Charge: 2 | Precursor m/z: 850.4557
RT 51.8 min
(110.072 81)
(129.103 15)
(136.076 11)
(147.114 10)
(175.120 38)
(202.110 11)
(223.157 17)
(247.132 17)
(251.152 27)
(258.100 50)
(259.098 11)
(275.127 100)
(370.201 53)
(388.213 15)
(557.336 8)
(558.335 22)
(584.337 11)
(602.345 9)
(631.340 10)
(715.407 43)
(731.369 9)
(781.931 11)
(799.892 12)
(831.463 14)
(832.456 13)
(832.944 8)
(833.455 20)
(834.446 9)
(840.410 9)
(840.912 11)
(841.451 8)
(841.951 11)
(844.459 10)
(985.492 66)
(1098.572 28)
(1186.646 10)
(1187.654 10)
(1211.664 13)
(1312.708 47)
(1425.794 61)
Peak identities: 175.12 (y1+), 631.34 (y5+), 985.49 (y8+), 1098.57 (y9+), 1211.66 (y10+), 1312.71 (y11+), 1425.79 (y12+), 781.93 (y13++), 275.13 (b2+), 388.21 (b3+), 602.35 (b5+), 370.20 (b3-H2O+), 584.34 (b5-H2O+), 247.13 (a2+), 841.45 (p-H2O++), 841.95 (p-NH3++), 223.16 (int. HL-CO), 251.15 (int. HL), 110.07 (imm H)
Shortlist:
* HHLTIIPQEAHTFR	firm, 99%
Modified residues: none | Formula: C77H118N24O20 | Mass error: +0.8 ppm | Backbone bonds with an ion: 8 of 13 | Neutral mass: 1698.897 Da | Residues the ladder does not order: P7-E9, A10-F13

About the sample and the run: Sample source (organism): Candida albicans. The study examines how loss of the main mitochondrial RNA-degrading complex (mtEXO) changes the mitochondrial proteome of Candida albicans. Proteins from mitochondria isolated from mutant and control strains were compared by LC-MS/MS. Conditions of this sample: material: isolated mitochondria; extract: FASP trypsin digest. The digesting enzyme was trypsin. MS/MS on LTQ Orbitrap Elite, fragmentation by HCD.